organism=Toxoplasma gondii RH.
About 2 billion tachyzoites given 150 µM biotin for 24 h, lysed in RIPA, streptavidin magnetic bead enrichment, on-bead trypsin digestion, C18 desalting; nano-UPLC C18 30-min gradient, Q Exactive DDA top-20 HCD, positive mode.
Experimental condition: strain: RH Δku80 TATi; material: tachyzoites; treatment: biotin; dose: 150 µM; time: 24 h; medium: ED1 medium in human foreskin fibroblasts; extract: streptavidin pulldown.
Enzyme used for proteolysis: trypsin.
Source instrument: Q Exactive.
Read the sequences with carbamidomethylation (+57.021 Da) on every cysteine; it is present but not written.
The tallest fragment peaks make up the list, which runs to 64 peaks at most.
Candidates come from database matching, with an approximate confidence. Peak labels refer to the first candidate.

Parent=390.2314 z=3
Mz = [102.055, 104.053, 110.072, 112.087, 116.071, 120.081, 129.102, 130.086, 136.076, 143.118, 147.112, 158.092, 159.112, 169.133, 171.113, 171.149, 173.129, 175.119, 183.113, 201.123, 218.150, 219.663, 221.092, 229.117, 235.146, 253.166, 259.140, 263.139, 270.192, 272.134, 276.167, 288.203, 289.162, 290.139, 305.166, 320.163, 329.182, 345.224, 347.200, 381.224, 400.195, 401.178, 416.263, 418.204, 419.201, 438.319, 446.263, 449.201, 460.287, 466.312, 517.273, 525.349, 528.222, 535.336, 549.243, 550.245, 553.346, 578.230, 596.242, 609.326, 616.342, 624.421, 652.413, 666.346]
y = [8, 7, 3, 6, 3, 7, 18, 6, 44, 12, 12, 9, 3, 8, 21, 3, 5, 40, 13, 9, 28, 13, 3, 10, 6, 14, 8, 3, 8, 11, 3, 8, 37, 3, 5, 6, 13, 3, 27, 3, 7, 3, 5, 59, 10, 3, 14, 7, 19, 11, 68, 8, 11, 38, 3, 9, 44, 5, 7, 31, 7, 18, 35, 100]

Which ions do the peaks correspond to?
imm. E = 102.055; imm. R-NH3 = 112.087; y1-NH3 = 158.092; y1 = 175.119; internal VE-CO = 201.123; internal VE = 229.117; b2-NH3 = 253.166; y4++ = 259.140; b2 = 270.192; y2-NH3 = 272.134; y2 = 289.162; y3-H2O = 400.195; y3-NH3 = 401.178; y3 = 418.204; a4 = 438.319; b4 = 466.312; y4 = 517.273; a5 = 525.349; b5-H2O = 535.336; b5 = 553.346; y5 = 616.342; a6 = 624.421; b6 = 652.413

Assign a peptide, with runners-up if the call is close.
LRPVSVVENR, probability 99%